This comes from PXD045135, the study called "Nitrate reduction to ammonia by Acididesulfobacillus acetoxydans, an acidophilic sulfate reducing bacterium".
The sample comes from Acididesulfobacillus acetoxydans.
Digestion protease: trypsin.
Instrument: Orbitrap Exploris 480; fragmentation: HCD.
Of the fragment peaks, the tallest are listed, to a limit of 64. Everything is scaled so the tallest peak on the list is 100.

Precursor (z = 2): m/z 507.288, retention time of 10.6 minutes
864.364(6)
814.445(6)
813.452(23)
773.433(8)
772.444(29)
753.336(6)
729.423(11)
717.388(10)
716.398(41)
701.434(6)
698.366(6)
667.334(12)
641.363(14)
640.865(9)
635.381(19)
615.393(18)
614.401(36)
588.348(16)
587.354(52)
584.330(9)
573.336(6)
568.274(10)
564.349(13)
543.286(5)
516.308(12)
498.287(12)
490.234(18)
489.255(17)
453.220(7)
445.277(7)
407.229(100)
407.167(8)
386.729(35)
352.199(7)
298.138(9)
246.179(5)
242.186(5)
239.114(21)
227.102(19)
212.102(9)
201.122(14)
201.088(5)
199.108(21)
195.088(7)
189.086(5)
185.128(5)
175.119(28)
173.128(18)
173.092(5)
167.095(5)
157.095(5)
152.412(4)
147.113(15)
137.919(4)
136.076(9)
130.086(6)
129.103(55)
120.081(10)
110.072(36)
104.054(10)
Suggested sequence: LSPEAAAQVK
Probability correct: 0.99
Monoisotopic mass: 1012.5553 Da
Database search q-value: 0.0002
From protein: Uncharacterized protein (DEACI_2487, A0A8S0Y3J8)
Location: 234-243
Organism: Acididesulfobacillus acetoxydans
Labelled peaks:
864.364(6) = n/a
814.445(6) = n/a
813.452(23) = y(8)
773.433(8) = n/a
772.444(29) = n/a
753.336(6) = n/a
729.423(11) = n/a
717.388(10) = n/a
716.398(41) = y(7)
701.434(6) = n/a
698.366(6) = n/a
667.334(12) = n/a
641.363(14) = n/a
640.865(9) = n/a
635.381(19) = n/a
615.393(18) = n/a
614.401(36) = n/a
588.348(16) = n/a
587.354(52) = y(6)
584.330(9) = n/a
573.336(6) = n/a
568.274(10) = PEAAAQ internal
564.349(13) = n/a
543.286(5) = n/a
516.308(12) = y(5)
498.287(12) = precursor-18^2
490.234(18) = n/a
489.255(17) = n/a
453.220(7) = n/a
445.277(7) = y(4)
407.229(100) = y(8)^2
407.167(8) = n/a
386.729(35) = n/a
352.199(7) = n/a
298.138(9) = PEA internal
246.179(5) = y(2)
242.186(5) = n/a
239.114(21) = n/a
227.102(19) = n/a
212.102(9) = n/a
201.122(14) = b(2)
201.088(5) = n/a
199.108(21) = n/a
195.088(7) = n/a
189.086(5) = n/a
185.128(5) = n/a
175.119(28) = n/a
173.128(18) = a(2)
173.092(5) = n/a
167.095(5) = n/a
157.095(5) = n/a
152.412(4) = n/a
147.113(15) = y(1)
137.919(4) = n/a
136.076(9) = n/a
130.086(6) = y(1)-17
129.103(55) = y(1)-18
120.081(10) = n/a
110.072(36) = n/a
104.054(10) = n/a